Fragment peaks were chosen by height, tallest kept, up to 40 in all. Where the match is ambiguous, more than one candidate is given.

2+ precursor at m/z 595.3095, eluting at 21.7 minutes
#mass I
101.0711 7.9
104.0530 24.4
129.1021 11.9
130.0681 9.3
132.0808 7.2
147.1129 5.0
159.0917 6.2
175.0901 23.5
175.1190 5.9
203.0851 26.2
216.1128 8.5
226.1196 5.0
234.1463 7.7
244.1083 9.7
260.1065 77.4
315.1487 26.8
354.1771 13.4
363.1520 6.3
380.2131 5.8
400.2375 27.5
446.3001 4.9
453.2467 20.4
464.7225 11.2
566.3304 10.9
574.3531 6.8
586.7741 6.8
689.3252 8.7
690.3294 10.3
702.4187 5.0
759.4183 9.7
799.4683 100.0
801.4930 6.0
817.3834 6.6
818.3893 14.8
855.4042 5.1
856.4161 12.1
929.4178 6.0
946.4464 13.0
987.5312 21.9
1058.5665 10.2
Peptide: MAGMPQQVISK, confident, 99%
PTMs: none; Chemical formula: C50H88N14O15S2; Precursor mass error: +4.2 ppm; Bonds covered: 9 of 10; Protein match: DNA mismatch repair protein MutS (mutS, F0RD50); Residues: 786-796; Neutral mass: 1188.604 Da; Residues the ladder does not order: V8-I9
Annotation: {"101.07": "immonium Q", "104.05": "immonium M", "129.10": "y1-H2O", "147.11": "y1", "175.09": "a2", "203.09": "b2", "226.12": "int. PQ", "234.15": "y2", "260.11": "b3", "354.18": "int. PQQ", "400.24": "y7²⁺", "446.30": "y4", "453.25": "int. PQQV", "566.33": "int. PQQVI", "574.35": "y5", "702.42": "y6", "799.47": "y7", "987.53": "y9", "1058.57": "y10"}

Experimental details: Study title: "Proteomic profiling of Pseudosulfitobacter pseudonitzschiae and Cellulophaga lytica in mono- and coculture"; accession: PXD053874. The study covers Cellulophaga lytica and Pseudosulfitobacter pseudonitzschiae. Experimental condition: material: cells from agar colonies; medium: RMAR agar (1.2% agar). Protein digestion was performed with trypsin. Instrument: Orbitrap Exploris 480 (fragmentation by HCD).